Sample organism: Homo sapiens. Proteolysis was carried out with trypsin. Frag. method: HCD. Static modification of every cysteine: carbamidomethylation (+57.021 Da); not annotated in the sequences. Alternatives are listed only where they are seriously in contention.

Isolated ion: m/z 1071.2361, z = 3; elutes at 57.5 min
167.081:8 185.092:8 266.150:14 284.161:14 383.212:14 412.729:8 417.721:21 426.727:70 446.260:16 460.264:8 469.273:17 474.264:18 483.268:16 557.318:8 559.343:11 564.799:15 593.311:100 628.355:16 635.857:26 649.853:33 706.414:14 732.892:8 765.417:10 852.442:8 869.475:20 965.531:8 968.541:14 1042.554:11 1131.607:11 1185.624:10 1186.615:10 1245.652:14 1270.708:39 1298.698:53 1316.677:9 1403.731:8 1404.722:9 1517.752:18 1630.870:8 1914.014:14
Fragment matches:
593.311 → b11++
426.727 → b8++
1298.698 → b12
1270.708 → a12
649.853 → b12++
417.721 → b8-H2O++
869.475 → y7
474.264 → b9-H2O++
1517.752 → y13
483.268 → b9++
628.355 → b6
446.260 → y4
564.799 → b10++
968.541 → y8
383.212 → b7++
284.161 → int. PSV
1914.014 → y17
1245.652 → y10
706.414 → y6
266.150 → int. PSV-H2O
1131.607 → y9
559.343 → y5
1042.554 → y19++
765.417 → b7
1185.624 → b11
1404.722 → y12 isotope
1316.677 → y11
1403.731 → y12
185.092 → int. PS
852.442 → b8
167.081 → int. PS-H2O
557.318 → b5
965.531 → b9
732.892 → b14-H2O++
Call: RGFPVAHSIYGIPSVINSANYVYFLGLEK
Match probability: 0.99
Also possible: n/a
Molecular formula: C152H227N37O40
Error: -0.0 ppm
Bond coverage: 18 of 28
Precursor neutral mass: 3210.686 Da
Order not fixed by the main ion series: R1-V5, P13-I16, G26-K29